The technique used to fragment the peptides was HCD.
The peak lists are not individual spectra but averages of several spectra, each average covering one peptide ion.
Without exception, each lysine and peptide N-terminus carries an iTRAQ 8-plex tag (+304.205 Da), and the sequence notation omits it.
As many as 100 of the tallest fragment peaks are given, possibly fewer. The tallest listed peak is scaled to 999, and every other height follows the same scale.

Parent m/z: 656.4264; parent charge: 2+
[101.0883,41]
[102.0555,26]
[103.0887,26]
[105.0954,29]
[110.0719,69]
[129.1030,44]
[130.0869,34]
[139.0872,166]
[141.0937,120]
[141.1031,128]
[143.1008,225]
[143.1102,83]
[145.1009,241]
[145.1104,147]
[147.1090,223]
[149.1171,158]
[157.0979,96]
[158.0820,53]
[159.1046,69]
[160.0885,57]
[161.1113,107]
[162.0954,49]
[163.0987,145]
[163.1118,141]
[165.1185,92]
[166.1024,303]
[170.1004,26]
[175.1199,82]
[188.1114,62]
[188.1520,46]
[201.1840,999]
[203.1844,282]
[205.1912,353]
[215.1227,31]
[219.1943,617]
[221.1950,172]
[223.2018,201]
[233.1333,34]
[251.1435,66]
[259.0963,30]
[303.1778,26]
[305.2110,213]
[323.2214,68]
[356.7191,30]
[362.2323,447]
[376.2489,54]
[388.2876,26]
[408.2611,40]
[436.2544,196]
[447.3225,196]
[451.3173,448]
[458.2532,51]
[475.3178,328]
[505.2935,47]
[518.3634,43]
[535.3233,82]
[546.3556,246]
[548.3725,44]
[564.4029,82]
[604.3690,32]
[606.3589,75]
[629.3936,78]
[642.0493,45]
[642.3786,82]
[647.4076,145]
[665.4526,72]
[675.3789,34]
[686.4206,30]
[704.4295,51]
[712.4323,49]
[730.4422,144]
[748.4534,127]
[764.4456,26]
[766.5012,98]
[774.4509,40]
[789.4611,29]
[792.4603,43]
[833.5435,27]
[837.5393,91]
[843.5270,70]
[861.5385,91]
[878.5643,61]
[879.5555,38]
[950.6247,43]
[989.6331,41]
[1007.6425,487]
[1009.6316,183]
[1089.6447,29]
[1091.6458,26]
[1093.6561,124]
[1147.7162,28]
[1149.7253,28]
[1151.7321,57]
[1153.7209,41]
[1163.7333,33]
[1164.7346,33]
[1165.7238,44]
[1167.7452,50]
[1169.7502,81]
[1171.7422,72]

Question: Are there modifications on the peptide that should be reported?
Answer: None.

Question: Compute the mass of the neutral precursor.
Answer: (m/z − 1.00728) × 2 = 1310.838 Da.

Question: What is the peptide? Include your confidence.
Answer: GLATTIK (prob. 0.99)

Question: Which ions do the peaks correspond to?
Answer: {"intact tag": 305.21, "b1": 362.23, "a2": 447.32, "y1": 451.32, "b2": 475.32, "a3": 518.36, "b3": 546.36, "y2": 564.40, "b4-H2O": 629.39, "b4": 647.41, "y3": 665.45, "b5-H2O": 730.44, "b5": 748.45, "y4": 766.50, "a6": 833.54, "y5": 837.54, "b6-H2O": 843.53, "b6": 861.54, "y6": 950.62}

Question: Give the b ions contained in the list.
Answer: b1, b2, b3, b4, b5 and b6.

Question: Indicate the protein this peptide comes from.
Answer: DNA-directed RNA polymerase subunit beta' (rpoC, P0A8T7), residues 389 to 395.

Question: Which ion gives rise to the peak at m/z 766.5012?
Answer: m/z 766.5012 represents y4, namely the last 4 residues (TTIK), charge 1+.